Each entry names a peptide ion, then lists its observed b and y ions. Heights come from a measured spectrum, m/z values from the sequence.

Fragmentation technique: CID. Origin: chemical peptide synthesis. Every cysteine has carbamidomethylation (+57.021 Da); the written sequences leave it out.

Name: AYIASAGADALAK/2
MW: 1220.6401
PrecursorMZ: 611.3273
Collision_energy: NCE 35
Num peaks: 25
218.150 6 y2
235.108 17 b2
323.182 1 y7++
331.234 4 y3
348.192 26 b3
402.217 5 y9++
402.271 5 y4
419.229 21 b4
494.277 31 y11++
506.261 17 b5
517.298 12 y5
575.809 1 y12++
577.298 52 b6
588.335 13 y6
634.320 6 b7
645.357 100 y7
705.357 9 b8
716.394 32 y8
803.426 53 y9
820.384 4 b9
874.463 59 y10
891.421 5 b10
987.547 22 y11
1004.505 14 b11
1075.542 13 b12

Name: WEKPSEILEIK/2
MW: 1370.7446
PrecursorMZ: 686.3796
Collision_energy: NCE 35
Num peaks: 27
260.197 6 y2
308.207 1 y5++
316.129 9 b2
379.179 1 b6++
389.239 1 y3
416.245 1 y7++
435.721 1 b7++
444.224 2 b3
464.771 3 y8++
492.263 1 b8++
502.324 3 y4
528.819 39 y9++
541.277 1 b4
556.785 2 b9++
593.340 2 y10++
613.327 1 b10++
615.408 4 y5
744.450 1 y6
757.352 2 b6
831.482 4 y7
870.436 2 b7
928.535 100 y8
983.520 3 b8
1056.630 18 y9
1112.562 15 b9
1185.672 2 y10
1225.646 6 b10

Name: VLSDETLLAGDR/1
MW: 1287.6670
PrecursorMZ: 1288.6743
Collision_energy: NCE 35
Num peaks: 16
415.219 1 b4
418.204 2 y4
531.289 3 y5
544.261 1 b5
644.373 4 y6
645.309 2 b6
745.420 27 y7
758.393 3 b7
871.477 3 b8
874.463 100 y8
942.514 2 b9
989.490 6 y9
999.536 1 b10
1076.522 8 y10
1114.563 2 b11
1189.606 2 y11

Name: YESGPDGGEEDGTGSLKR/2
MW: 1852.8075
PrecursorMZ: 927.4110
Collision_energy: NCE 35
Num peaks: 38
293.113 2 b2
303.214 2 y2
380.145 2 b3
416.298 2 y3
437.167 1 b4
503.330 3 y4
534.219 1 b5
546.270 1 y10++
560.352 10 y5
603.291 18 y12++
649.246 19 b6
660.805 3 y13++
661.399 5 y6
706.268 3 b7
709.331 20 y14++
718.421 81 y7
737.842 23 y15++
763.289 6 b8
781.358 100 y16++
833.448 16 y8
845.879 6 y17++
892.332 6 b9
962.490 19 y9
1021.375 3 b10
1091.533 7 y10
1136.401 34 b11
1148.554 14 y11
1193.423 1 b12
1205.576 89 y12
1294.471 2 b13
1320.603 5 y13
1351.492 1 b14
1417.655 8 y14
1438.524 1 b15
1474.677 3 y15
1551.608 1 b16
1561.709 4 y16
1679.703 3 b17

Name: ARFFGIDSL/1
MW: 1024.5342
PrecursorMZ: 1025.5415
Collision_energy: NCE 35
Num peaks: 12
334.161 1 y3
375.214 1 b3
447.245 1 y4
504.266 1 y5
522.282 1 b4
579.304 1 b5
651.335 1 y6
692.388 2 b6
798.403 1 y7
807.415 100 b7
894.447 5 b8
954.504 1 y8

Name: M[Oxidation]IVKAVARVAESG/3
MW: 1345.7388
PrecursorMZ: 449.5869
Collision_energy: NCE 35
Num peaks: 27
163.071 100 y2
244.649 1 b4++
261.127 27 b2
280.167 3 b5++
292.114 46 y3
309.664 1 y6++
345.182 16 y7++
360.195 24 b3
363.151 8 y4
365.220 22 b7++
394.717 5 y8++
430.235 4 y9++
443.271 1 b8++
462.219 15 y5
488.290 8 b4
492.805 41 b9++
494.283 6 y10++
559.327 25 b5
600.359 25 y12++
618.321 18 y6
658.396 11 b6
689.358 40 y7
729.433 4 b7
788.426 2 y8
859.463 1 y9
885.534 1 b8
984.602 1 b9

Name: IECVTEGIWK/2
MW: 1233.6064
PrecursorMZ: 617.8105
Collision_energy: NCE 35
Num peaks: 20
243.134 25 b2
333.192 18 y2
367.198 1 y6++
403.165 20 b3
416.732 1 y7++
446.276 3 y3
496.747 40 y8++
502.233 12 b4
503.298 18 y4
561.268 13 y9++
603.281 7 b5
632.340 12 y5
732.323 7 b6
733.388 45 y6
789.345 2 b7
832.456 33 y7
902.429 14 b8
992.487 100 y8
1088.508 7 b9
1121.530 4 y9